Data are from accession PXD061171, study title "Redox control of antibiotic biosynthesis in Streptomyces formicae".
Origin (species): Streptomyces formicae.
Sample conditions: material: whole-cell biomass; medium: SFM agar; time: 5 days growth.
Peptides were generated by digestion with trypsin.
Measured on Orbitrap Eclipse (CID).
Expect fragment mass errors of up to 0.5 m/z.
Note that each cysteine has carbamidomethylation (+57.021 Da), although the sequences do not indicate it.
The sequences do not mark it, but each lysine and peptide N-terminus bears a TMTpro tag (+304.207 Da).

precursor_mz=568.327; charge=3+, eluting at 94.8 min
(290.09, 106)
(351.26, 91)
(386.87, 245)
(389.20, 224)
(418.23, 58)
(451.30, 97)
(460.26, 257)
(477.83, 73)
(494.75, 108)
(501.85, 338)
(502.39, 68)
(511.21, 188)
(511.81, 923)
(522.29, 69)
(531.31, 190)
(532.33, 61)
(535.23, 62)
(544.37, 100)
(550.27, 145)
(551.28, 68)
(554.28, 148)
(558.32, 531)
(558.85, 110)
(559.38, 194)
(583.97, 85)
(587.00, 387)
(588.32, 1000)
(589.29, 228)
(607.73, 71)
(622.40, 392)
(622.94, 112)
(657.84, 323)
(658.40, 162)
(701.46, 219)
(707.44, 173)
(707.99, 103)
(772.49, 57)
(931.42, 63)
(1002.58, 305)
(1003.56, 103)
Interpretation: IGLLADDIGAAVDR (secure)
Calculated mass: 1701.9586 Da
Matched intensity: 64%
Source protein: Glutamate decarboxylase (KY5_7757, A0A291QMW8)
Taxon: Streptomyces formicae
Residues the ladder does not order: G2-A5, D6-I8, D13-R14
Ion assignments:
  588.32 y6
  558.32 y11^2+ or b8^2+
  622.40 b10^2+
  587.00 b9^2+
  501.85 y10^2+ or b7^2+
  657.84 b11^2+
  1002.58 b7 or y10
  460.26 y4
  386.87 b5^2+
  589.29 y6 M+1
  389.20 y3
  701.46 b4 or y7
  531.31 y5
  707.44 b12^2+
  290.09 y2
  351.26 y7^2+ or b4^2+
  931.42 y9
  532.33 y5 M+1
  418.23 b1
  772.49 b5